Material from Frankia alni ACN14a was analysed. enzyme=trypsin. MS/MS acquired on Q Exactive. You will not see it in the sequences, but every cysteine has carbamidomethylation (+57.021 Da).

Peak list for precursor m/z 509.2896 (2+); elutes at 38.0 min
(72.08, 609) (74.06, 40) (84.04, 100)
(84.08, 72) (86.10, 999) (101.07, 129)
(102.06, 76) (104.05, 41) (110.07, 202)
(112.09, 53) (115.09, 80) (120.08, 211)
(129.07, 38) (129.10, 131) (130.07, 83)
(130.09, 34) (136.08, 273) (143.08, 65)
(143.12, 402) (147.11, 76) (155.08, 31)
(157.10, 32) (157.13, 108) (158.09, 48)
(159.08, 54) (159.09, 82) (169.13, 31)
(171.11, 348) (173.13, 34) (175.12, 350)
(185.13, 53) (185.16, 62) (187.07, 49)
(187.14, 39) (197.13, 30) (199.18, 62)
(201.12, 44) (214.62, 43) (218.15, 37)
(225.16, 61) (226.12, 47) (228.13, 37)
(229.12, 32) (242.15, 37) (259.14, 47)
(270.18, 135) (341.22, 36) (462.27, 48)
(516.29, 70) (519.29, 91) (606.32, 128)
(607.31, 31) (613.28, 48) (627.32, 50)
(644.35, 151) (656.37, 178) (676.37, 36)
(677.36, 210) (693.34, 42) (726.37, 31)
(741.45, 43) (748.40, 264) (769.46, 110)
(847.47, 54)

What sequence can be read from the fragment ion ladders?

Precursor record: m/z 509.2896 | charge 2+ | neutral mass 1016.565 Da.

y series (read from the C-terminus; start 19.018, water plus a proton):
y1 147.11: +128.09 = K
y2 218.15: +71.04 = A
y4 462.27: +244.12 = possibly F + P, or L/I + M (order not shown)
y5 519.29: +57.02 = G
y6 606.32: +87.03 = S
y7 677.36: +71.04 = A
y8 748.40: +71.04 = A
y9 847.47: +99.07 = V
Step from the last y ion to MH+: 170.10 = possibly A + V, or G + L/I (order not shown)

b-ion series, N-terminus onward, starting at 1.007 (a proton):
b2 171.11: +170.10 = possibly A + V, or G + L/I (order not shown)
b3 270.18: +99.07 = V
b4 341.22: +71.04 = A

Sequence with mass gaps: [gap 170.10]VAASG[gap 244.12]AK.

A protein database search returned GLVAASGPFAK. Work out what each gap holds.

170.10: GL, 170.106 by calculation
244.12: PF, 244.121 by calculation
The whole peptide comes to 1016.565 Da, against 1016.565 measured.

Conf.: high, 99%
Ions assigned:
ion	m/z
y1	147.11
y2	218.15
y4	462.27
y5	519.29
y6	606.32
y7	677.36
y8	748.40
y9	847.47
b2	171.11
b3	270.18
b4	341.22
y1-H2O	129.10
y1-NH3	130.09
y2-NH3	201.12
a2	143.12
int AA-CO	115.09
int AA	143.08
int GP	155.08
int AS	159.08
int VAA	242.15
immonium V	72.08
immonium K-NH3	84.08
immonium L/I	86.10
immonium F	120.08
Further peaks fit a co-eluting peptide: LRTVGELIQNQVR [z=3] - y1 175.12, y4 516.29, y5 644.35, b6 656.37, b7 769.46